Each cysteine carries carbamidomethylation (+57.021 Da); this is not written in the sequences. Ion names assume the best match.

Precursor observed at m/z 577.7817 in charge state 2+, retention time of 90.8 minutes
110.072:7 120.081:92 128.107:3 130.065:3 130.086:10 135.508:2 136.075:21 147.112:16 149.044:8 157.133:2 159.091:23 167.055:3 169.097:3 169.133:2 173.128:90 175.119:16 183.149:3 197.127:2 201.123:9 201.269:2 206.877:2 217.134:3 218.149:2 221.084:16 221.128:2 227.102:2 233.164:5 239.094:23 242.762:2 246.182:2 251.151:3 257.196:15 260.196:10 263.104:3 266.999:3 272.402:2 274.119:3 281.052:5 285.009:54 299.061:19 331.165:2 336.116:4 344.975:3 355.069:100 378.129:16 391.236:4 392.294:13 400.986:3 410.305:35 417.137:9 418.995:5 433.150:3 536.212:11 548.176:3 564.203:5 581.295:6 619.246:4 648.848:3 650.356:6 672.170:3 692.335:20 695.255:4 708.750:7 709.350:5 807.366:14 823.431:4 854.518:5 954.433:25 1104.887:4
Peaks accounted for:
ion	m/z
F immonium	120.081
y1-NH3	130.086
y1	147.112
W immonium	159.091
a2	173.128
b2	201.123
y2	260.196
int. FDD	378.129
y3	391.236
int. DDW	417.137
int. DWM	433.150
int. DDWM	548.176
int. FDDW	564.203
y5	692.335
y6	807.366
y7	954.433
Rank 1: SLFDDWMLK
Est. probability: 0.99
Modifications: none | Elemental formula: C54H79N11O15S | Monoisotopic mass: 1153.5478 Da | Precursor error: +0.9 ppm | Share of listed intensity explained: 43% | Backbone bonds with an ion: 6 of 8 | Protein: Endoplasmic reticulum aminopeptidase 1 isoform X1 (LOC412263, A0A7M7LQ36) | Precursor neutral mass: 1153.549 Da

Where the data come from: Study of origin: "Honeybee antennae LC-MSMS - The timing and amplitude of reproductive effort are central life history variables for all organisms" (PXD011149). The sample was prepared from Apis mellifera. The digest was prepared with trypsin. The instrument in this experiment was Q Exactive.